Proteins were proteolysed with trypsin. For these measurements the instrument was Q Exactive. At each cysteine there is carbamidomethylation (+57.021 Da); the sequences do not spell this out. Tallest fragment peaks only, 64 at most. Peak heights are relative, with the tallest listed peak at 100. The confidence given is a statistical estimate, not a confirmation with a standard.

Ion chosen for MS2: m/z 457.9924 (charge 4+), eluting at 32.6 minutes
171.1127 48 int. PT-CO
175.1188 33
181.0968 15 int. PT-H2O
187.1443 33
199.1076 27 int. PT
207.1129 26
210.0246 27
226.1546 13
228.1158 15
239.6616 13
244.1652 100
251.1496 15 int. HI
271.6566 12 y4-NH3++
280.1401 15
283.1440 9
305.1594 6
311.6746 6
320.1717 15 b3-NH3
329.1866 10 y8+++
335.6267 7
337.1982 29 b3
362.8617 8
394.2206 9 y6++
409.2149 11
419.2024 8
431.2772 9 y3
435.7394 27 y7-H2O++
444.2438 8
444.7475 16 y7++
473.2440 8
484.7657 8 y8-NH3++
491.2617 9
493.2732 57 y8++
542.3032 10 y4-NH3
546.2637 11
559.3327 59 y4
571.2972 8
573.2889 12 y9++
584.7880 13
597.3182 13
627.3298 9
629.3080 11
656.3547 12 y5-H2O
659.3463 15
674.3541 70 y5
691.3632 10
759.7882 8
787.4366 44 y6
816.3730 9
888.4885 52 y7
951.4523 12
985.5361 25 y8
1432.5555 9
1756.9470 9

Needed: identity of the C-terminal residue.
K, that is, lysine.

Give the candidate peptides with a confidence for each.
KAHISFCPTLDQQRK, probability 99%

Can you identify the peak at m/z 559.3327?
The ion observed at m/z 559.3327 is y4. It represents the last 4 residues (QQRK), charge 1+.

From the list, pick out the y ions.
y3, y4, y5, y6, y7, y8 and y9.

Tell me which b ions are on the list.
b3.

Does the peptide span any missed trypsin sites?
Missed cleavage count: 2; located after K1 and R14.